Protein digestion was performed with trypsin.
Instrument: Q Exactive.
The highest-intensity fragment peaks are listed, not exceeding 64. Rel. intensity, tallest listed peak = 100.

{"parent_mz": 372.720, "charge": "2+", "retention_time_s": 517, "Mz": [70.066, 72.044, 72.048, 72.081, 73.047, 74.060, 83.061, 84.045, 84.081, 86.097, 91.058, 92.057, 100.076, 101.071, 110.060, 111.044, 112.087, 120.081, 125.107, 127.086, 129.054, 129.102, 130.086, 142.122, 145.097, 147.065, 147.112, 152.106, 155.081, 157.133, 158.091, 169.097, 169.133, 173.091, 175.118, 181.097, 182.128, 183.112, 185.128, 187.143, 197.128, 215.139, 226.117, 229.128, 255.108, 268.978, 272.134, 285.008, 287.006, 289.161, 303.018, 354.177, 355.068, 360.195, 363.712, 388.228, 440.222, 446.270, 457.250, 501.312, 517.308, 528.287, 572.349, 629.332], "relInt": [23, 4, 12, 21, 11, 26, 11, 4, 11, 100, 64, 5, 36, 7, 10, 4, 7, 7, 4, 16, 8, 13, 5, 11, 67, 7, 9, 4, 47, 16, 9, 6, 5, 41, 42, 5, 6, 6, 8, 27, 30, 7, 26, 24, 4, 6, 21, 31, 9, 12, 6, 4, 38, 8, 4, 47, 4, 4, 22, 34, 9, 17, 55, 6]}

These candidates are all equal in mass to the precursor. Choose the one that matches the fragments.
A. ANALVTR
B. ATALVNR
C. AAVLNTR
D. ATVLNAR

ATALVNR (B).

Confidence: very high
Ion assignments: 175.12 is y1, 289.16 is y2, 388.23 is y3, 501.31 is y4, 572.35 is y5, 173.09 is b2, 158.09 is y1-NH3, 272.13 is y2-NH3, 155.08 is b2-H2O, 226.12 is b3-H2O, 145.10 is a2, 363.71 is precursor-H2O++, 157.13 is internal-AL-CO, 185.13 is internal-AL, 72.08 is imm V, 74.06 is imm T, 86.10 is imm L/I, 112.09 is imm R-NH3
Likely co-fragmented peptide: LTAPANR, charge 2, m/z 371.71; its peaks: 215.14 is b2, 360.20 is y3, 457.25 is y4, 528.29 is y5, 629.33 is y6